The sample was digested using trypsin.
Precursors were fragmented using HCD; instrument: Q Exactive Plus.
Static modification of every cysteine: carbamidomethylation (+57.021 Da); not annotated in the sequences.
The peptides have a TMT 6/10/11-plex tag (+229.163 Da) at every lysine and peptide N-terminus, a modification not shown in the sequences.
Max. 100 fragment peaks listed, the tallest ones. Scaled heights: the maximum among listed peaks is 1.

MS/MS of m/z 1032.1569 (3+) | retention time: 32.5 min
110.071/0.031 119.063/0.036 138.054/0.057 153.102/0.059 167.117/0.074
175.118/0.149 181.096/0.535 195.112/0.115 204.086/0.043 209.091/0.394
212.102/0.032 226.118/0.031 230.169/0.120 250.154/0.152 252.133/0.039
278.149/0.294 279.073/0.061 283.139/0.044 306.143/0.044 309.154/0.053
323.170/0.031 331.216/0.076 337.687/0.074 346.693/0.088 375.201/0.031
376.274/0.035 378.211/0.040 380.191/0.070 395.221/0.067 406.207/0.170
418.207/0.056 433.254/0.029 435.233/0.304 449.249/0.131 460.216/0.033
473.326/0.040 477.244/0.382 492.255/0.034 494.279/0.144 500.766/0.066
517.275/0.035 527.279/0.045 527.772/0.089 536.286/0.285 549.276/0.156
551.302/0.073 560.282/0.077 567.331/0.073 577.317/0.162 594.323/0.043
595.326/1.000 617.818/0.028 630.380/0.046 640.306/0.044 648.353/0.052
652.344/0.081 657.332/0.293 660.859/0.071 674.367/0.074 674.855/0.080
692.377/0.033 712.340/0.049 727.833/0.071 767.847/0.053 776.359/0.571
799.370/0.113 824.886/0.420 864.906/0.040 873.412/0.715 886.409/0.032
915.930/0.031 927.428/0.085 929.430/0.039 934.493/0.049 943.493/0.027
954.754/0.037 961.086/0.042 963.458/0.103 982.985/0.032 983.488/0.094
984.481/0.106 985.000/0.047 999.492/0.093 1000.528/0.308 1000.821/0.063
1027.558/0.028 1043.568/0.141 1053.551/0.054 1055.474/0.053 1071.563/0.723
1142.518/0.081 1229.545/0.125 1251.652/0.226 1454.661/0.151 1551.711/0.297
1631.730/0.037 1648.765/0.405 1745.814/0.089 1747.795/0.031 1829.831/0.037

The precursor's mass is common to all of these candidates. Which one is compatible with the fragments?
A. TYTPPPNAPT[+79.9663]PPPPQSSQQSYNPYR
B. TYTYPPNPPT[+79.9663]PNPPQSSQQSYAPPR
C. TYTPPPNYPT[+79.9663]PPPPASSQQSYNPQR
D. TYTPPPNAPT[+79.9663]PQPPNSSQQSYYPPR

TYTPPPNAPT[+79.9663]PPPPQSSQQSYNPYR, labeled A. The matched b and y ions number 22 for A, 4 for B, 6 for C and 12 for D.

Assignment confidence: 0.99
Assignments:
  167.117 internal-PP-CO
  175.118 y1
  195.112 internal-PP
  212.102 internal-PN
  226.118 internal-PQ
  230.169 intact tag
  279.073 internal-PT[+79.9663]
  283.139 internal-PNA
  309.154 internal-PPN
  323.170 internal-PPQ
  331.216 b1
  380.191 internal-PPNA
  406.207 internal-PPPN
  418.207 y3-NH3
  435.233 y3
  477.244 internal-PPPNA
  494.279 b2
  517.275 internal-PPPPQ
  549.276 y4
  567.331 a3
  577.317 b3-H2O
  595.326 b3
  674.367 b4-H2O
  692.377 b4
  712.340 y5
  727.833 y12^2+
  767.847 y13-NH3^2+
  776.359 y13^2+
  799.370 y6
  824.886 y14^2+
  864.906 y15-NH3^2+
  873.412 y15^2+
  927.428 y7
  963.458 y17-H3PO4^2+
  999.492 precursor-H3PO4^3+
  1000.528 b7
  1043.568 a8
  1053.551 b8-H2O
  1071.563 b8
  1142.518 y9
  1229.545 y10
  1251.652 b10-H3PO4
  1454.661 y12
  1551.711 y13
  1631.730 y14-NH3
  1648.765 y14
  1745.814 y15